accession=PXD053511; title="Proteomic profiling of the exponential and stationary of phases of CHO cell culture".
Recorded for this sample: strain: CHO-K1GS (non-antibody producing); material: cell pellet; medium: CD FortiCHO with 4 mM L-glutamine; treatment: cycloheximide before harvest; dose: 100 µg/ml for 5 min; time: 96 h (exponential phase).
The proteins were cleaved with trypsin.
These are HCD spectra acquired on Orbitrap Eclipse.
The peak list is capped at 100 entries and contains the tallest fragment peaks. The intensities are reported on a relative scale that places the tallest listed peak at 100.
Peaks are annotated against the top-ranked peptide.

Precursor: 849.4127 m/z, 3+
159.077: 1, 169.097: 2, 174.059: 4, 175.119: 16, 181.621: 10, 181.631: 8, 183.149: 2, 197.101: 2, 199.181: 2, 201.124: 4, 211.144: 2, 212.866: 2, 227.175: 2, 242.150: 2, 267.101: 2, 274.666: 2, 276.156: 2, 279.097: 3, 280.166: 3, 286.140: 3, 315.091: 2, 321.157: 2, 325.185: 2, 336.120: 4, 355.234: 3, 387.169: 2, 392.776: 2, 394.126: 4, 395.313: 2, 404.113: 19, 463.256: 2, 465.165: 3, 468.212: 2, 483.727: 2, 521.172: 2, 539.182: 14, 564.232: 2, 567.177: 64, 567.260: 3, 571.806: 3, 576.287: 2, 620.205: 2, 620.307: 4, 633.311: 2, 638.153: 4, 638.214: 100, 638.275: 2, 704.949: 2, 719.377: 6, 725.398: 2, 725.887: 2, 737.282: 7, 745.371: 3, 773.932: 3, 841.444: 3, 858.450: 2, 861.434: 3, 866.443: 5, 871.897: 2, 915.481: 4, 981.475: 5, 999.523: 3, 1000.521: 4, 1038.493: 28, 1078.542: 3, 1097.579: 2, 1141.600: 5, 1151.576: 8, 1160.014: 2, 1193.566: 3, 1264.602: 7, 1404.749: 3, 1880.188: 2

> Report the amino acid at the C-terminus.
It is lysine (K).

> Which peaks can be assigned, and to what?
y9+ 1038.493; y10+ 1151.576; b12+ 1264.602; y6+ 719.377; y7+ 866.443; y8+ 981.475; y5+ 620.307; GYD internal 336.120; b9+ 915.481; b7+ 745.371; b11+ 1193.566; LGD internal 286.140; b10+ 1078.542; b3+ 355.234; y2+ 276.156; a2+ 199.181; b8+ 858.450; b2+ 227.175; y10++ 576.287

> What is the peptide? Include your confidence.
ILQSSSEIGYDAMLGDFVNMVEK
ID confidence: 99%

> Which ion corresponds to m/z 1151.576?
m/z 1151.576 is identified as y10+, representing the last 10 residues (LGDFVNMVEK), charge 1+.

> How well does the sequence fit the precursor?
+3.2 ppm, based on a calculated m/z of 849.4100.

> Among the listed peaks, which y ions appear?
y2, y5, y6, y7, y8, y9 and y10.